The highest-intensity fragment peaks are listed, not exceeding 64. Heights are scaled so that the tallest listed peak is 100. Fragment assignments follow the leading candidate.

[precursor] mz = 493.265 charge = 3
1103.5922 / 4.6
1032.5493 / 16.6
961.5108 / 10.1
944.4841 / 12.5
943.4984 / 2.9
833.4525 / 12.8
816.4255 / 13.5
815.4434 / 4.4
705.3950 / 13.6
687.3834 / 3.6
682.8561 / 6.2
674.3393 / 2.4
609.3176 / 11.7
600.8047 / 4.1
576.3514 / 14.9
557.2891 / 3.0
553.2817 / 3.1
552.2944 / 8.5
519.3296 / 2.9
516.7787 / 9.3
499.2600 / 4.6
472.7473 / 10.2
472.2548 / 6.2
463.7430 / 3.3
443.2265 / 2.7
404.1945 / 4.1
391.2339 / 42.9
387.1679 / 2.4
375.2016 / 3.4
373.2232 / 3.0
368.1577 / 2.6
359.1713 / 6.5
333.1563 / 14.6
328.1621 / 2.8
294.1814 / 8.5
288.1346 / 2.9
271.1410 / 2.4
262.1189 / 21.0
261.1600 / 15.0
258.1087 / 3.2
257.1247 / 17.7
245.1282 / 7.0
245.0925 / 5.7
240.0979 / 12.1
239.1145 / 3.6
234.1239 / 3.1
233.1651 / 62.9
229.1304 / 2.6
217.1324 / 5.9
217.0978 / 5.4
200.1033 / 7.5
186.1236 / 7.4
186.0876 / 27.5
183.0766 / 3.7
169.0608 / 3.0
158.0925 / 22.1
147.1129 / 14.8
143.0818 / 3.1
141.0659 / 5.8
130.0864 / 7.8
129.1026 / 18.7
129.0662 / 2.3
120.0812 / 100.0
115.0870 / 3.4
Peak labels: y1 +K = 147.1129, y2 +F = 294.1814, y3 +P = 391.2339, y4 +K = 519.3296, y5 +G = 576.3514, y6 +E = 705.3950, y7 +Q = 833.4525, y8 +Q = 961.5108, y9 +A = 1032.5493, y9 2+ = 516.7787, y10 +A = 1103.5922, y10 2+ = 552.2944, y11 2+ +N = 609.3176, y12 2+ +F = 682.8561, b2 +IF = 261.1600, b3 +N = 375.2016, y1-H2O = 129.1026, y1-NH3 = 130.0864, y3-H2O = 373.2232, y6-H2O = 687.3834, y7-H2O = 815.4434, y7-NH3 = 816.4255, y8-H2O = 943.4984, y8-NH3 = 944.4841, y8-H2O 2+ = 472.2548, y8-NH3 2+ = 472.7473, y11-NH3 2+ = 600.8047, y12-NH3 2+ = 674.3393, a2 = 233.1651, AA-CO internal = 115.0870, AA internal = 143.0818, NA-CO internal = 158.0925, NA internal = 186.0876, GK internal = 186.1236, AQ internal = 200.1033, PF-CO internal = 217.1324, QQ-CO internal = 229.1304, FN-CO internal = 234.1239, QE-H2O internal = 240.0979, PF internal = 245.1282, QQ internal = 257.1247, QE internal = 258.1087, FN internal = 262.1189, AAQ internal = 271.1410, AQQ internal = 328.1621, FNA internal = 333.1563, FNAA internal = 404.1945, QEGK internal = 443.2265, F immonium = 120.0812
Assignment: IFNAAQQEGKPFK
ID confidence: confident, 99%
Molecular formula: C68H104N18O19
Monoisotopic mass: 1476.7725 Da
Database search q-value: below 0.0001
Organism: Paracoccus denitrificans
Neutral mass: 1476.773 Da
Order taken from the database: none

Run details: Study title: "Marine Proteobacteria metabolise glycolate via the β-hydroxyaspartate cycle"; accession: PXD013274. Species of origin: Paracoccus denitrificans PD1222. Recorded for this sample: strain: PD1222; material: cells; time: mid-exponential phase; extract: SDS lysate, tryptic peptides (SP3). The digest was prepared with trypsin. Recorded on Q Exactive.